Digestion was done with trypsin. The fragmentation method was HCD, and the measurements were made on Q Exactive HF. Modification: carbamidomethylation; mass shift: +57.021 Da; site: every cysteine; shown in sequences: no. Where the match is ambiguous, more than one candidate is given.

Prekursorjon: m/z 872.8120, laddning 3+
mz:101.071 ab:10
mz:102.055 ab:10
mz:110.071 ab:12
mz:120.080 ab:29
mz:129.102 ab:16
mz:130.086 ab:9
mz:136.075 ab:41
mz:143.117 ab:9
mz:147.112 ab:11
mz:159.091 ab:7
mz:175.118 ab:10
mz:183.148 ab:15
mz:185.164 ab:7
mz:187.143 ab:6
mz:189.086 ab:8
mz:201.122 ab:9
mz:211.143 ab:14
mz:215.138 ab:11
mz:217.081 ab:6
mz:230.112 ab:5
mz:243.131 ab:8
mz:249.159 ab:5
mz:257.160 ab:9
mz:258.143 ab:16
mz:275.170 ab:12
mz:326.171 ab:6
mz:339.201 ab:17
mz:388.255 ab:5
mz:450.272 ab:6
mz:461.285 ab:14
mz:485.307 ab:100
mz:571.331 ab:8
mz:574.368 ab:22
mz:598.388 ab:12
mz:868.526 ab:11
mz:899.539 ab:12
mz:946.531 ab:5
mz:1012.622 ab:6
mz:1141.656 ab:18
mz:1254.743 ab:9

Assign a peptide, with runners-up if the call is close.
1. LPLHIPLDIELYDSEGNVIPLQK | 0.99

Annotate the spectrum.
imm. Q 101.07
imm. E 102.06
imm. H 110.07
y1-H2O 129.10
y1-NH3 130.09
imm. Y 136.08
y1 147.11
a2 183.15
internal-SE-CO 189.09
b2 211.14
internal-IE-CO 215.14
internal-SE 217.08
internal-IE 243.13
y2-H2O 257.16
y2-NH3 258.14
y2 275.17
internal-PLD 326.17
internal-PLQ 339.20
y3 388.26
b8++ 450.27
b4 461.29
y4 485.31
b10++ 571.33
b5 574.37
y5 598.39
y8 868.53
b8 899.54
b9 1012.62
b10 1141.66
b11 1254.74

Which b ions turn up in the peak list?
b2, b4, b5, b8, b9, b10 and b11.